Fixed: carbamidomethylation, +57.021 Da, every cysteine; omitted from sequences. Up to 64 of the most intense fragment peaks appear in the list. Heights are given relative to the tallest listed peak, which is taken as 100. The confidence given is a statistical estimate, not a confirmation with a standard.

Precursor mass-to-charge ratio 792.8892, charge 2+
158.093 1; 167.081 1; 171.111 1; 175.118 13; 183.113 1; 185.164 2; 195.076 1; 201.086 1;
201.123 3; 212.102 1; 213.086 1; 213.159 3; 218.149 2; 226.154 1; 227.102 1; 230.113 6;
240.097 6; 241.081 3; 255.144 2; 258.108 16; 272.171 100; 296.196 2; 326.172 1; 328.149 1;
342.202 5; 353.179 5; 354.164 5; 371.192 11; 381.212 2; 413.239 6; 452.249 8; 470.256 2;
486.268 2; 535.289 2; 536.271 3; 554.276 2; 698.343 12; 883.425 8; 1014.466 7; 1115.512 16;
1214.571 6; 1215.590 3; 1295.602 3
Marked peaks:
272.171: y2
258.108: b2
1115.512: y10
175.118: y1
698.343: y6
371.192: b3
883.425: y8
452.249: b4-H2O
1014.466: y9
230.113: a2
240.097: b2-H2O
1214.571: y11
354.164: b3-NH3
342.202: int EIV
353.179: b3-H2O
213.159: int IV
241.081: b2-NH3
201.123: int VT
185.164: int IV-CO
486.268: y4
470.256: b4
255.144: y2-NH3
554.276: b5-NH3
213.086: int PD
183.113: int VT-H2O
158.093: y1-NH3
Likeliest peptide: QEIVTMGQPDVDPR, 0.99
Elemental formula: C66H109N19O24S; Calculated monoisotopic mass: 1583.7614 Da; Share of listed intensity explained: 88%; Backbone bonds with an ion: 9 of 13; Organism: Ruegeria pomeroyi; Residues the ladder does not order: Q1-E2, G7-Q8, P9-D10, V11-D12

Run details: The study's record names Alteromonas macleodii and Ruegeria pomeroyi DSS-3. Experimental condition: strain: DSS-3; material: cells; medium: acetate. The proteins underwent trypsin digestion. Run on Orbitrap Fusion.